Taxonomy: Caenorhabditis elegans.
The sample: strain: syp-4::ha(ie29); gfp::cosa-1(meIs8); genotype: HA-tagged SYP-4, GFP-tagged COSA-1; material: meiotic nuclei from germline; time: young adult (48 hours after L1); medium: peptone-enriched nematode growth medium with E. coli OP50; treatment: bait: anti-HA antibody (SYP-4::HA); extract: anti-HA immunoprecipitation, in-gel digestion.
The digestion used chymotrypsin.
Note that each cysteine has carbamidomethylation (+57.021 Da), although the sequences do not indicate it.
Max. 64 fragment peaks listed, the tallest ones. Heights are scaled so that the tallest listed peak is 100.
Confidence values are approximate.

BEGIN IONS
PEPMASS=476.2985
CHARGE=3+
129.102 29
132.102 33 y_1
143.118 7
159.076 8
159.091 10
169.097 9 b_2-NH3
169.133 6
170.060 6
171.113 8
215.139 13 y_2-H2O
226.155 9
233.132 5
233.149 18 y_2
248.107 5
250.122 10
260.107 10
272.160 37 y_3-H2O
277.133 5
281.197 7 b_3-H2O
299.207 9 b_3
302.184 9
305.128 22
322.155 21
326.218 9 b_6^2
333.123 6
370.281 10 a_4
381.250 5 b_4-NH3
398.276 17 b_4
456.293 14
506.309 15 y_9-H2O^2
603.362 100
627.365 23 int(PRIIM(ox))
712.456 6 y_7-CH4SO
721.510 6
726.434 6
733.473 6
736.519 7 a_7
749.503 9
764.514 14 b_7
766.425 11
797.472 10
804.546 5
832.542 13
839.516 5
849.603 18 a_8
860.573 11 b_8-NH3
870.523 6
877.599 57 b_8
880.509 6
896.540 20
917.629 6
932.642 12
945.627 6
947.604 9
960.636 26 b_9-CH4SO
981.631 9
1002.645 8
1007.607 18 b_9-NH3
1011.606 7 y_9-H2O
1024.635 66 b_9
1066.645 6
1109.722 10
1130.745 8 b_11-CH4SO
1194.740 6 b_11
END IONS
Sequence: KGLVPRIIM(ox)IGTL (almost certain, 99%)
Modified residues: oxidation on M9
Molecular formula: C65H119N17O16S
Mass error: -0.3 ppm
Share of listed intensity explained: 49%
Cleavages seen: 8 of 12
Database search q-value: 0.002
Neutral mass: 1425.874 Da
Residues the ladder does not order: K1-L3, P5-R6, I10-G11